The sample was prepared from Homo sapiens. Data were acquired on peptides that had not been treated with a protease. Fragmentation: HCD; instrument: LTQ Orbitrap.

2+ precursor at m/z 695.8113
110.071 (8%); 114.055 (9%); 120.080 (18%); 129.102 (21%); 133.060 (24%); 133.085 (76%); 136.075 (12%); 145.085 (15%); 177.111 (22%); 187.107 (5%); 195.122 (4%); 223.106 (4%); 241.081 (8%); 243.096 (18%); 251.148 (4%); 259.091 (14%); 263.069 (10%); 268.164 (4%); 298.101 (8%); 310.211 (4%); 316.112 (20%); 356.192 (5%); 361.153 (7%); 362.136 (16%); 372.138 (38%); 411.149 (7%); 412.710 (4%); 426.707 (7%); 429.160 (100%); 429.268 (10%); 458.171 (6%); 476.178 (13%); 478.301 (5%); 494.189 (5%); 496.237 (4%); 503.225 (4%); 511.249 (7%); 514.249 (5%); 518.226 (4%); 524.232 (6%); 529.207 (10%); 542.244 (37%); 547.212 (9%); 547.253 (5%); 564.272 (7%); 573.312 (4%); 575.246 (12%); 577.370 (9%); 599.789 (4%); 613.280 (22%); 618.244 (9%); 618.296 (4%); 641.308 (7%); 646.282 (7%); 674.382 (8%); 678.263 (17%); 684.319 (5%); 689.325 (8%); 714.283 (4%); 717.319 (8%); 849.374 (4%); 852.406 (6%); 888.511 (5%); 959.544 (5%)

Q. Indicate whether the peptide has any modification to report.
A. Yes, it has acetylation on the N-terminus and oxidation on M11.

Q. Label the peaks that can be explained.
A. 133.060 is y1 | 494.189 is y4 | 849.374 is y9 | 114.055 is b1 | 243.096 is b2 | 372.138 is b3 | 429.160 is b4 | 542.244 is b5 | 613.280 is b6 | 684.319 is b7 | 476.178 is y4-H2O | 575.246 is y5-H2O | 411.149 is b4-H2O | 524.232 is b5-H2O | 514.249 is a5 | 298.101 is int(EEG-H2O) | 316.112 is int(EEG) | 361.153 is int(GGVM[Oxidation]) | 362.136 is int(VM[Oxidation]D)

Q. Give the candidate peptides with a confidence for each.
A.
#1 [Acetyl]-AEEGIAAGGVM[Oxidation]DVN	99%

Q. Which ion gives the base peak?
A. What appears at m/z 429.160 is b4, namely the first 4 residues (AEEG), charge 1+.